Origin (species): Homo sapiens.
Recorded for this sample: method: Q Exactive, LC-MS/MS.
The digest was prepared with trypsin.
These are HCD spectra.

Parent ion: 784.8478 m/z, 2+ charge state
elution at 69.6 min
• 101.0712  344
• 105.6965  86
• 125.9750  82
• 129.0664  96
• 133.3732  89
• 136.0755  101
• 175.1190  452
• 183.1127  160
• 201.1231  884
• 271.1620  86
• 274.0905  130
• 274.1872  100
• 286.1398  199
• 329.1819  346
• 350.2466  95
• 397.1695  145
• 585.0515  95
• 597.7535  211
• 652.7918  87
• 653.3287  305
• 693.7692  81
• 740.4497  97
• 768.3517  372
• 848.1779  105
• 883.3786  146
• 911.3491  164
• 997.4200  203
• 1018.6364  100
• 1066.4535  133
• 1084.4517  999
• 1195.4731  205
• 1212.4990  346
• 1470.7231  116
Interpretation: N[Deamidated]IGAQSNDDSEYVR
Posterior probability: 99%
Mods: deamidation on N1
Elemental formula: C63H97N19O28
Monoisotopic mass: 1567.6750 Da
Error: +3.8 ppm
Explained intensity: 62%
Backbone bonds with an ion: 8 of 13
Order not shown by the fragments: N1-G3, A4-Q5, S10-Y12
Fragment annotation: imm. Q at 101.07, internal GA at 129.07, imm. Y at 136.08, y1 at 175.12, a2 at 201.12, y2 at 274.19, b3 at 286.14, y10-H2O++ at 597.75, y5 at 653.33, y6 at 768.35, y7 at 883.38, y8 at 997.42, y9 at 1084.45